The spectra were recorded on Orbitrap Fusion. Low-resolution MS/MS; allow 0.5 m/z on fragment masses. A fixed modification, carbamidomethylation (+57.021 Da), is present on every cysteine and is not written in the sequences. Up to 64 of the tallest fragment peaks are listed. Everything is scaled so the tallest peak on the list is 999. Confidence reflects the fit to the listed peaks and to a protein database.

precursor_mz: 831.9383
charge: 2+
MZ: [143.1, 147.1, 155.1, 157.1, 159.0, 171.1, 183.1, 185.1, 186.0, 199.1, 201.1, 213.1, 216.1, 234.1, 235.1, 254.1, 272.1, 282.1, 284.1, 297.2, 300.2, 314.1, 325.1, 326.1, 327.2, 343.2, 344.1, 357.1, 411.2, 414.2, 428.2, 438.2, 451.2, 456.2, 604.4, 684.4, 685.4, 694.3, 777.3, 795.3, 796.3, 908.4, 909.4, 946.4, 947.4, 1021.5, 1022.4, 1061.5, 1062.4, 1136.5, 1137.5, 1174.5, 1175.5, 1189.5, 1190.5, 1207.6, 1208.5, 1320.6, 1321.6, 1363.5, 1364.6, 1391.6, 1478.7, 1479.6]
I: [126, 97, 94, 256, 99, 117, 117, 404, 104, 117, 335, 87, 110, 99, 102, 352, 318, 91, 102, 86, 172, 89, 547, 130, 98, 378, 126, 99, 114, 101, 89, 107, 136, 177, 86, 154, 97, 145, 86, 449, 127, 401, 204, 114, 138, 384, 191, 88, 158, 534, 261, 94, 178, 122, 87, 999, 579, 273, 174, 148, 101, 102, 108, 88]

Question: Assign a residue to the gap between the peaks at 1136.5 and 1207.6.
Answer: The residue mass of alanine (A) is 71.0, which matches the gap of 71.1.

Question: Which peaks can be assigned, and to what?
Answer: y2 +ER(+10.01) (314.1), y3 +H (451.2), y5 +NE (694.3), y6 +T (795.3), y7 +L (908.4), y8 +L (1021.5), y9 +D (1136.5), y10 +A (1207.6), y10^2 (604.4), y11 +I (1320.6), y12 +A (1391.6), b3 +ALS (272.1), b4 +A (343.2), b5 +I (456.2), y2-NH3 (297.2), y6-H2O (777.3), y10-H2O (1189.5), b3-H2O (254.1), b4-H2O (325.1), b5-H2O (438.2), a2 (157.1), a5 (428.2), y1 or b2 (185.1), y13 or b14 (1478.7), y6 isotope (796.3), y7 isotope (909.4), y8 isotope (1022.4), y9 isotope (1137.5), y10-H2O isotope (1190.5), y10 isotope (1208.5), y11 isotope (1321.6)

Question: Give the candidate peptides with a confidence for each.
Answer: ALSAIADLLTNEHER(+10.01)
Reliability: firm, 99%
Close rivals: nothing close

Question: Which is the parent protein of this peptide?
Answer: Catenin delta-1 (CTNND1, O60716), residues 711 to 725.